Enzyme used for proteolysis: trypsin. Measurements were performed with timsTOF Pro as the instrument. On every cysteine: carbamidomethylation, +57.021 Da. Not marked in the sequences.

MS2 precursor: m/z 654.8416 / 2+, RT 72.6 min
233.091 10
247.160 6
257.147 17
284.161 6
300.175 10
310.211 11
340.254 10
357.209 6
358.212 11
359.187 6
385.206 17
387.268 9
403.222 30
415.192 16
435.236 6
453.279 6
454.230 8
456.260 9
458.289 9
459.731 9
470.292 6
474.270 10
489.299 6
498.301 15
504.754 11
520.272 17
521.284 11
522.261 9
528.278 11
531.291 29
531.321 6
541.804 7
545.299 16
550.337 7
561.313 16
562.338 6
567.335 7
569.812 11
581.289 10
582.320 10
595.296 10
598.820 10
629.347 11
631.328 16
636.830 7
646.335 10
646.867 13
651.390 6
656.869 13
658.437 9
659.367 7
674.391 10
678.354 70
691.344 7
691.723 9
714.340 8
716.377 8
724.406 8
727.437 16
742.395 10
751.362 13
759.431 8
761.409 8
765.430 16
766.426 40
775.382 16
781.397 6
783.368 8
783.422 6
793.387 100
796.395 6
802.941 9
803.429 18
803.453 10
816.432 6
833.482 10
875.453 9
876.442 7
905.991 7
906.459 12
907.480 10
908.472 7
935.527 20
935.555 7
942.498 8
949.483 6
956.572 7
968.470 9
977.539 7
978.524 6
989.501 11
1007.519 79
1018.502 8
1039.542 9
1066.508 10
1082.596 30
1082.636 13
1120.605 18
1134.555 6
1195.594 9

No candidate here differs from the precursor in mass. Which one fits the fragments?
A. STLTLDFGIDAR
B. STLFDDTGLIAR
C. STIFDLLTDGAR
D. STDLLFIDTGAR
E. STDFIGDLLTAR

A; STLTLDFGIDAR.

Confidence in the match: 0.99
Identified fragments:
474.27  y4
531.29  y5
678.35  y6
793.39  y7
906.46  y8
1007.52  y9
1120.61  y10
403.22  b4
631.33  b6
1134.56  b11
456.26  y4-18
775.38  y7-18
989.50  y9-18
284.16  b3-18
385.21  b4-18
498.30  b5-18
646.34  precursor-17^2